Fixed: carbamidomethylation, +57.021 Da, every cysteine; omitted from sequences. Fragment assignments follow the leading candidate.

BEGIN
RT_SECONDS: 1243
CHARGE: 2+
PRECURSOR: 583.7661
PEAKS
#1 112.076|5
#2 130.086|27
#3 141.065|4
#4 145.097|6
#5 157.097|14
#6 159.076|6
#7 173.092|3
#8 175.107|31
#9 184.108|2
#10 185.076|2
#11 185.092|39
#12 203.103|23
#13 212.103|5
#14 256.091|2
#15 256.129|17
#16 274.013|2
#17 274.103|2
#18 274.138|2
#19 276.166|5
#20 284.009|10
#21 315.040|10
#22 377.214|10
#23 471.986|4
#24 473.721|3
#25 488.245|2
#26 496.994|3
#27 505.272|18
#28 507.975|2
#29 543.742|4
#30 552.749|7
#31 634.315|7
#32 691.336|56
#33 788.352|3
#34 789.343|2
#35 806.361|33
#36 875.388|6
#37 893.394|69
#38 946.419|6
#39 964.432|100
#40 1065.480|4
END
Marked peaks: y2 +TR at 276.17, y3 +T at 377.21, y4 +Q at 505.27, y5 +E at 634.32, y6 +G at 691.34, y7 +D at 806.36, y8 +S at 893.39, y9 +A at 964.43, y10 +T at 1065.48, b2 +TT at 203.10, b3 +A at 274.14, y4-NH3 at 488.25, y7-H2O at 788.35, y7-NH3 at 789.34, y8-H2O at 875.39, y9-H2O at 946.42, b2-H2O at 185.09, b3-H2O at 256.13, a2 at 175.11, internal-AS-H2O at 141.07, internal-TA-CO at 145.10, internal-AS at 159.08, internal-TA at 173.09, internal-ASD-H2O at 256.09, internal-ASD at 274.10
Peptide call: TTASDGEQTTR
Est. probability: 99%
Modified residues: none | Mass error: -3.0 ppm | Species: Homo sapiens | Observed mass: 1165.518 Da | Residues the ladder does not order: T10-R11

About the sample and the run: This one is from Homo sapiens. The protease here was trypsin. The data were collected using HCD fragmentation.